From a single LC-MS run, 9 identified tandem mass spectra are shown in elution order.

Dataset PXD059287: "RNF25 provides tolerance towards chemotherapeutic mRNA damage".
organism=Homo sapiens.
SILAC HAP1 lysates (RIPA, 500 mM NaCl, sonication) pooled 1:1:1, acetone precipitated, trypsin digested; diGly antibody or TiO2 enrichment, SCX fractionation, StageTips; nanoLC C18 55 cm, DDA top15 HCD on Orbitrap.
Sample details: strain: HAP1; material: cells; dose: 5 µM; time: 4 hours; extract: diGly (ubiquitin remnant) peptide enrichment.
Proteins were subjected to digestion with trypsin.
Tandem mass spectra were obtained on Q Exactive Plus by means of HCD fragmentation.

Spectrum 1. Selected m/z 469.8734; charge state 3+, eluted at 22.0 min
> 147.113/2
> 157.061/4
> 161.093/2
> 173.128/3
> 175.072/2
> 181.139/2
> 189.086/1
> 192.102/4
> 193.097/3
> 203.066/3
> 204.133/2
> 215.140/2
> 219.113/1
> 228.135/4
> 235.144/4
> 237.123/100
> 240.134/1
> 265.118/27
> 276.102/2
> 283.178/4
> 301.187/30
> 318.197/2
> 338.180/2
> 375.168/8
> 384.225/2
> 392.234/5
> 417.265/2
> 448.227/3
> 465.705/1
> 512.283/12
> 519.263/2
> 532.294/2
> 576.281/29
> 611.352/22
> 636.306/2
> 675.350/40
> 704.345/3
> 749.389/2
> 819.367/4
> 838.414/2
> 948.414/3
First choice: SDGSLEDGDDVHR[Label:13C(6)] [0.90]
Mass error: -1.5 ppm
From protein: Serine incorporator 1 (SERINC1, Q9NRX5)
Ions assigned:
| m/z | ion |
|---|---|
| 175.07 | a2 |
| 181.14 | y1 |
| 203.07 | b2 |
| 318.20 | y2 |
| 417.27 | y3 |
| 465.71 | y8-H2O++ |
| 532.29 | y4 |
| 704.35 | y6 |
| 819.37 | y7 |
| 948.41 | y8 |

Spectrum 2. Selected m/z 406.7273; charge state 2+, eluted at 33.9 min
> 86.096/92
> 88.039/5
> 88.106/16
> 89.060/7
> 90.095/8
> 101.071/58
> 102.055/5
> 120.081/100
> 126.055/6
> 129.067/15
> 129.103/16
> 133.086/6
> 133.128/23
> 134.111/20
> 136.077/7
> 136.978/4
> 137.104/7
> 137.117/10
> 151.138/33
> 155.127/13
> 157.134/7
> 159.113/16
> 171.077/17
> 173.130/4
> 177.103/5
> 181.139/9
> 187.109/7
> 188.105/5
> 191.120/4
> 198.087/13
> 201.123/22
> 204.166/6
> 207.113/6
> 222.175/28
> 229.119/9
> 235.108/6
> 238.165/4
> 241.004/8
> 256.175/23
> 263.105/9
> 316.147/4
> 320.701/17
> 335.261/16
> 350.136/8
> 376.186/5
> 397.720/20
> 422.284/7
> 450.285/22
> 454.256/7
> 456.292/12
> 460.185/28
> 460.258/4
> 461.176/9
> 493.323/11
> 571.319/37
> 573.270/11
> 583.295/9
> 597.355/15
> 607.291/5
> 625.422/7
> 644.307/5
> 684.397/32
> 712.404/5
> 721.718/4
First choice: QSFDLAK[Label:2H(4)] [0.99]
Mass error: +2.8 ppm
From protein: Sister chromatid cohesion protein PDS5 homolog A (PDS5A, Q29RF7)
Ions assigned:
| m/z | ion |
|---|---|
| 86.10 | imm(L/I) |
| 88.04 | imm(D) |
| 101.07 | a1 |
| 120.08 | imm(F) |
| 133.13 | y1-H2O |
| 134.11 | y1-NH3 |
| 151.14 | y1 |
| 188.11 | a2 |
| 198.09 | b2-H2O |
| 201.12 | internal DL-CO |
| 204.17 | y2-H2O |
| 207.11 | internal SF-CO |
| 222.18 | y2 |
| 229.12 | internal DL |
| 235.11 | internal SF |
| 263.11 | internal FD |
| 335.26 | y3 |
| 350.14 | internal SFD |
| 376.19 | internal FDL |
| 397.72 | precursor-H2O++ |
| 450.29 | y4 |
| 460.19 | b4-H2O |
| 573.27 | b5-H2O |
| 597.36 | y5 |
| 644.31 | b6-H2O |
| 684.40 | y6 |

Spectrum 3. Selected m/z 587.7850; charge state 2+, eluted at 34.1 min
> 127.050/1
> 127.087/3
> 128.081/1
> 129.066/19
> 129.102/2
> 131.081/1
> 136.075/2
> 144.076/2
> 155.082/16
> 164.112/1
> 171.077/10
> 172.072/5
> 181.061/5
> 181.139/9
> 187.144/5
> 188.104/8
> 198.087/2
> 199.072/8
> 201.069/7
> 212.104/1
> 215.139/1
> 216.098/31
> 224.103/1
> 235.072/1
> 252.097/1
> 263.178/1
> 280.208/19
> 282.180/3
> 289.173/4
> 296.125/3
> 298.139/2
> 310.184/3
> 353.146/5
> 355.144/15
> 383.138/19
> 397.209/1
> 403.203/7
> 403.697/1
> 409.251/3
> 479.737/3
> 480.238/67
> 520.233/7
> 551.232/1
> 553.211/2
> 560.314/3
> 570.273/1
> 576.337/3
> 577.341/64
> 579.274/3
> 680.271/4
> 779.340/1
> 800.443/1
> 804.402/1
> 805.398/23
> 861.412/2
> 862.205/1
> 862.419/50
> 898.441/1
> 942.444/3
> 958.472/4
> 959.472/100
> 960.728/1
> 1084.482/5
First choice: TNPGC[+125.0477]PAEVR[+6.0201] [0.90]
From protein: RNA polymerase-associated protein CTR9 homolog (CTR9, Q6PD62)
Ions assigned:
| m/z | ion |
|---|---|
| 127.09 | internal PG-CO |
| 155.08 | internal PG |
| 164.11 | y1-NH3 |
| 181.14 | y1 |
| 188.10 | a2 |
| 198.09 | b2-H2O |
| 199.07 | b2-NH3 |
| 212.10 | internal NP |
| 216.10 | b2 |
| 263.18 | y2-NH3 |
| 280.21 | y2 |
| 289.17 | y5++ |
| 296.13 | b3-NH3 |
| 298.14 | internal PAE |
| 353.15 | b4-NH3 |
| 383.14 | internal PGC[+125.0477] |
| 397.21 | internal PAEV |
| 403.20 | y6++ |
| 409.25 | y3 |
| 480.24 | y8++ |
| 551.23 | internal PGC[+125.0477]PA |
| 560.31 | y5-NH3 |
| 577.34 | y5 |
| 579.27 | precursor-NH3++ |
| 680.27 | internal PGC[+125.0477]PAE |
| 805.40 | y6 |
| 862.42 | y7 |
| 942.44 | y8-NH3 |
| 959.47 | y8 |

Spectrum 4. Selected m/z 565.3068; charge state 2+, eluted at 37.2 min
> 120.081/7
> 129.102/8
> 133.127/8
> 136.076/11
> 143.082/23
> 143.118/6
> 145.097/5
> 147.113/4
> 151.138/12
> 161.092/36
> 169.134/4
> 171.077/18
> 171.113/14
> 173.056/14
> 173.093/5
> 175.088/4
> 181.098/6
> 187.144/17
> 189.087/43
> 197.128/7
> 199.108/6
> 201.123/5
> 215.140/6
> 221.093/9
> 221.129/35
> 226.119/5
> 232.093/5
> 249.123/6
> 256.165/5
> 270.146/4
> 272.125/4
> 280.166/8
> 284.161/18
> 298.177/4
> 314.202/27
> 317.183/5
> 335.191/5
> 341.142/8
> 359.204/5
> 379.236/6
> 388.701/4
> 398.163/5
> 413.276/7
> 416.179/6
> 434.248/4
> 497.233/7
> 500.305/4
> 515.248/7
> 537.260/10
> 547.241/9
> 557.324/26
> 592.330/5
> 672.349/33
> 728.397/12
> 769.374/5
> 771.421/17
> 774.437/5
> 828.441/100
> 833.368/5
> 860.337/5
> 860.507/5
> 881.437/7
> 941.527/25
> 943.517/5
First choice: STIGVDGSVYK[Label:2H(4)] [0.99]
Mass error: +2.3 ppm
From protein: Hexokinase-2 (HK2, P52789)
Ions assigned:
| m/z | ion |
|---|---|
| 133.13 | y1-H2O |
| 136.08 | imm(Y) |
| 143.12 | internal IG-CO |
| 151.14 | y1 |
| 161.09 | a2 |
| 171.08 | b2-H2O |
| 171.11 | internal IG |
| 173.06 | internal DG |
| 187.14 | internal TI-CO |
| 189.09 | b2 |
| 197.13 | internal TI-H2O |
| 215.14 | internal TI |
| 272.13 | internal GVD |
| 284.16 | b3-H2O |
| 314.20 | y2 |
| 500.31 | y4 |
| 557.32 | y5 |
| 672.35 | y6 |
| 771.42 | y7 |
| 828.44 | y8 |
| 941.53 | y9 |

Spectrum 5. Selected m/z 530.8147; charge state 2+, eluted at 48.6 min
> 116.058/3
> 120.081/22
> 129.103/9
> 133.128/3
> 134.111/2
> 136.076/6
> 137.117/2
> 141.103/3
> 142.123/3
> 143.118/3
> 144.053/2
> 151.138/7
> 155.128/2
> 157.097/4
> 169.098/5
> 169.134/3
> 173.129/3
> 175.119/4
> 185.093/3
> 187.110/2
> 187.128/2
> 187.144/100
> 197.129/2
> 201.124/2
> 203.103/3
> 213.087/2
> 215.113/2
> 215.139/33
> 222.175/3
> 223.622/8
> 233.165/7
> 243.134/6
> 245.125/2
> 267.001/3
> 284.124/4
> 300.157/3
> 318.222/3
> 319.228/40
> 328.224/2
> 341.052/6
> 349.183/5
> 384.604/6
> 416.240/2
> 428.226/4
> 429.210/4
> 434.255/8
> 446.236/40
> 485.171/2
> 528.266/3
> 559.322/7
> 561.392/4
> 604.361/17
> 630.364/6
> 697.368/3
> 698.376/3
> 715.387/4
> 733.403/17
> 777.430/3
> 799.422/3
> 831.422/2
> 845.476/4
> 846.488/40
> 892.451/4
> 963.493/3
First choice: TILEGIDPAK[Label:2H(4)] [0.99]
Mass error: +3.3 ppm
Ions assigned:
| m/z | ion |
|---|---|
| 133.13 | y1-H2O |
| 134.11 | y1-NH3 |
| 141.10 | internal PA-CO |
| 151.14 | y1 |
| 169.10 | internal PA |
| 185.09 | internal DP-CO |
| 187.14 | a2 |
| 197.13 | b2-H2O |
| 213.09 | internal DP |
| 215.14 | b2 |
| 222.18 | y2 |
| 243.13 | internal LE |
| 284.12 | internal DPA |
| 300.16 | internal LEG |
| 319.23 | y3 |
| 328.22 | b3 |
| 416.24 | y4-H2O |
| 434.26 | y4 |
| 604.36 | y6 |
| 715.39 | y7-H2O |
| 733.40 | y7 |
| 846.49 | y8 |

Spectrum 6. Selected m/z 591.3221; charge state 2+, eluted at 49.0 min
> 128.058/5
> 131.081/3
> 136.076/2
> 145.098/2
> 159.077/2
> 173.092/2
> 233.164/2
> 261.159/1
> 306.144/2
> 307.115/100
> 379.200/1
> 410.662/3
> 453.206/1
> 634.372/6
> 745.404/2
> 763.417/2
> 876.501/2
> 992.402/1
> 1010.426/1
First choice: SAFLEPEGLSK[Label:2H(4)] [0.90]
Mass error: +1.6 ppm
From protein: Germinal-center associated nuclear protein (MCM3AP, O60318)
Ions assigned:
| m/z | ion |
|---|---|
| 131.08 | a2 |
| 159.08 | b2 |
| 306.14 | b3 |
| 634.37 | y6 |
| 745.40 | y7-H2O |
| 763.42 | y7 |
| 876.50 | y8 |

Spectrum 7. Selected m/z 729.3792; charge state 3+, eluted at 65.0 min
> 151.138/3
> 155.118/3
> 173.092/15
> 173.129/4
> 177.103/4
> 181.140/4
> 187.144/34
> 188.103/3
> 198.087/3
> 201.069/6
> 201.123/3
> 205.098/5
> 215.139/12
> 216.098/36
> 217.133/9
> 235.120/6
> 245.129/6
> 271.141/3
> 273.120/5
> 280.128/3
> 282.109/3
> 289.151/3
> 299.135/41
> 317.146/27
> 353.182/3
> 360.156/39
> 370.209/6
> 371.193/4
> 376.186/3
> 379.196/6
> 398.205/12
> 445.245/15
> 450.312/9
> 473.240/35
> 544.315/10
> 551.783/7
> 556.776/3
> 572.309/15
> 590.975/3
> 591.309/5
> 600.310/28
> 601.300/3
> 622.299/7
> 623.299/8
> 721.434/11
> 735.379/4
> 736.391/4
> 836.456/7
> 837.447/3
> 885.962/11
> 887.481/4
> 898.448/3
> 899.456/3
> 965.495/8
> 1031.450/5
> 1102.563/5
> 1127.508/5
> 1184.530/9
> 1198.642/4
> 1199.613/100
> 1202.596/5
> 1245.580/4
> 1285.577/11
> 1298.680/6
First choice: TNTVPFDLVPHEDGVDVAVR[Label:13C(6)] [0.99]
Mass error: +2.1 ppm
From protein: Mitochondrial ubiquitin ligase activator of NFKB 1 (MUL1, Q969V5)
Ions assigned:
| m/z | ion |
|---|---|
| 173.13 | internal TV-CO |
| 181.14 | y1 |
| 188.10 | a2 |
| 198.09 | b2-H2O |
| 201.12 | internal TV |
| 216.10 | b2 |
| 217.13 | internal PF-CO |
| 235.12 | internal PH |
| 245.13 | internal PF |
| 289.15 | a3 |
| 299.14 | b3-H2O |
| 317.15 | b3 |
| 360.16 | internal PFD |
| 371.19 | internal GVDV |
| 376.19 | internal FDL |
| 398.21 | b4-H2O |
| 445.25 | internal TVPF |
| 450.31 | y4 |
| 473.24 | internal PFDL |
| 551.78 | y10++ |
| 572.31 | internal PFDLV |
| 591.31 | y11-H2O++ |
| 600.31 | y11++ |
| 721.43 | y7 |
| 836.46 | y8 |
| 885.96 | y16++ |
| 965.50 | y9 |
| 1102.56 | y10 |
| 1199.61 | y11 |
| 1298.68 | y12 |

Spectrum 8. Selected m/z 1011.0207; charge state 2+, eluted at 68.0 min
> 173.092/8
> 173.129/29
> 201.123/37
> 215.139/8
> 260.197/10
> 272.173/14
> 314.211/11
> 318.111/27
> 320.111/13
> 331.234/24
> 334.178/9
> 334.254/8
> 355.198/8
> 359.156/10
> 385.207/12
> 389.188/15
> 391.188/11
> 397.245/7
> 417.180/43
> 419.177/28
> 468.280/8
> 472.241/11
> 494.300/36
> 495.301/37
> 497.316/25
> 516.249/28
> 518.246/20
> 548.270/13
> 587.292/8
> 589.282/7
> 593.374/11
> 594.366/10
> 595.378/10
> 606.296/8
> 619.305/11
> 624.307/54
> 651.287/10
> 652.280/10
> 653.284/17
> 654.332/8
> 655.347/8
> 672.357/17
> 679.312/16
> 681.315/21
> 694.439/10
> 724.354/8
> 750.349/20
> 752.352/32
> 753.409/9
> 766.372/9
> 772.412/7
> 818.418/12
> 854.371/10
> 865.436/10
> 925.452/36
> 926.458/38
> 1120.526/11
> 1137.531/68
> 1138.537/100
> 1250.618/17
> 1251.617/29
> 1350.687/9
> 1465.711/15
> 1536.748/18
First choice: TVLTAADVLPDGPFPQDEK[Label:13C(6)15N(2)] [0.90]
Mass error: +1.2 ppm
From protein: Coiled-coil domain-containing protein 134 (CCDC134, Q9H6E4)
Ions assigned:
| m/z | ion |
|---|---|
| 173.13 | a2 |
| 201.12 | b2 |
| 314.21 | b3 |
| 359.16 | internal TAAD |
| 397.25 | b4-H2O |
| 417.18 | internal DGPF |
| 468.28 | b5-H2O |
| 606.30 | y5-H2O |
| 624.31 | y5 |
| 672.36 | b7 |
| 753.41 | b8-H2O |
| 925.45 | y8 |
| 926.46 | y8 isotope |
| 1137.53 | y10 |
| 1250.62 | y11 |

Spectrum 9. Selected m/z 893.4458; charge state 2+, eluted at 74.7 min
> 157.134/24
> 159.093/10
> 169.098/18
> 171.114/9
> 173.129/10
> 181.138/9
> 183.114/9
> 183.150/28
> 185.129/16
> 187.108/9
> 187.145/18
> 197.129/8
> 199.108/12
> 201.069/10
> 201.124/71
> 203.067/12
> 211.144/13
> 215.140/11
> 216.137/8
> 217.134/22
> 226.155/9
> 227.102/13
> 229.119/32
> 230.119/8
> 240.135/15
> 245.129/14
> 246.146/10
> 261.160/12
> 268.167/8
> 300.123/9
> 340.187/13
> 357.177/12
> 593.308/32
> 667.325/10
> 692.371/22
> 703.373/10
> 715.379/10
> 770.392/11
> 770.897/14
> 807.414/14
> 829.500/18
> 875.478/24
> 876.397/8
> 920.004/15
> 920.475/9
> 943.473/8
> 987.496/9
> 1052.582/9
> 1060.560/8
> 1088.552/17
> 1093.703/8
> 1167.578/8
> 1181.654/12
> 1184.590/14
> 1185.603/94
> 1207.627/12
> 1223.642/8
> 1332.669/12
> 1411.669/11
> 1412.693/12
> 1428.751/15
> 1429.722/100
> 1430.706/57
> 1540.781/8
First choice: DLQPFPTC[+125.0477]QALVYR[+10.0083] [0.90]
From protein: Ribosome biogenesis protein BOP1 (BOP1, Q14137)
Ions assigned:
| m/z | ion |
|---|---|
| 185.13 | y1 |
| 201.12 | a2 |
| 229.12 | b2 |
| 357.18 | b3 |
| 593.31 | y9++ |
| 770.39 | y12-H2O++ |
| 770.90 | y12-H2O++ isotope |
| 987.50 | y7 |
| 1088.55 | y8 |
| 1167.58 | y9-H2O |
| 1185.60 | y9 |
| 1332.67 | y10 |
| 1412.69 | y11-NH3 |
| 1429.72 | y11 |